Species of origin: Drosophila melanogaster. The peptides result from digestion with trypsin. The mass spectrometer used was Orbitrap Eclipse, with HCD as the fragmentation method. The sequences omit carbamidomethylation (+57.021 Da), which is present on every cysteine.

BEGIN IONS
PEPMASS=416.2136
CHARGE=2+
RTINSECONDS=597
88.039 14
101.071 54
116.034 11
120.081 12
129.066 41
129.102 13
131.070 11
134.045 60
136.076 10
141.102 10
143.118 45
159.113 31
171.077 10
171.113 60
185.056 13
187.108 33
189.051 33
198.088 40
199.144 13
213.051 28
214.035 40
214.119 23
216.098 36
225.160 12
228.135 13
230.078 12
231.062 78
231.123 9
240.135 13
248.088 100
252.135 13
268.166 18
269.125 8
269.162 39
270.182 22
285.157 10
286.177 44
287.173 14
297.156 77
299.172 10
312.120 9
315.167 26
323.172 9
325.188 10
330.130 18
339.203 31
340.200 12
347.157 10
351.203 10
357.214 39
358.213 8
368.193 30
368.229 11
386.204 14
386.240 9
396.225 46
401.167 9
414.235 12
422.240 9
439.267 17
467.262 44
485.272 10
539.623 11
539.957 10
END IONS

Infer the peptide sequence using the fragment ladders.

The precursor's neutral mass is 830.413 Da, given m/z 416.2136 and charge 2+.

The y-ion series, read from the C-terminus, with a start of 19.018 (water plus a proton):
y1 134.045: +115.027 = D
y2 248.088: +114.043 = N
y3 347.157: +99.069 = V
From the final y ion to the whole peptide (MH+): 484.26 = a gap, left open

b fragments, read from the N-terminus, starting with one proton (1.007):
b? 129.066: +128.059 = a gap, perhaps Q, or A + G
b? 216.098: +87.032 = S
b? 315.167: +99.069 = V
b? 414.235: +99.068 = V
b? 485.272: +71.037 = A
What is left from the last b ion to MH+ less water: 328.14 = a gap, left open

These steps get as far as {128.059}SVVAVND, leaving the gaps open.

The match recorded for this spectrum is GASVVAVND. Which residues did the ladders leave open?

Gap 128.059 -> GA (128.059)
Calculated mass 830.413 Da; observed 830.413 Da.

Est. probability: 0.99
Peaks accounted for: {"imm(D)": 88.04, "a2+": 101.07, "y1-H2O+": 116.03, "b2+": 129.07, "y1+": 134.05, "internal VA-CO": 143.12, "internal SV-CO": 159.11, "internal VA": 171.11, "internal SV": 187.11, "b3-H2O+": 198.09, "internal VV": 199.14, "internal VN": 214.12, "b3+": 216.10, "y2-H2O+": 230.08, "y2-NH3+": 231.06, "y2+": 248.09, "internal SVV-H2O": 268.17, "internal VVA": 270.18, "internal AVN": 285.16, "internal SVV": 286.18, "a4+": 287.17, "b4-H2O+": 297.16, "b4+": 315.17, "y3-NH3+": 330.13, "y3+": 347.16, "internal ASVV": 357.21, "a5+": 386.24, "b5-H2O+": 396.23, "y4-NH3+": 401.17, "b5+": 414.24, "b6-H2O+": 467.26, "b6+": 485.27}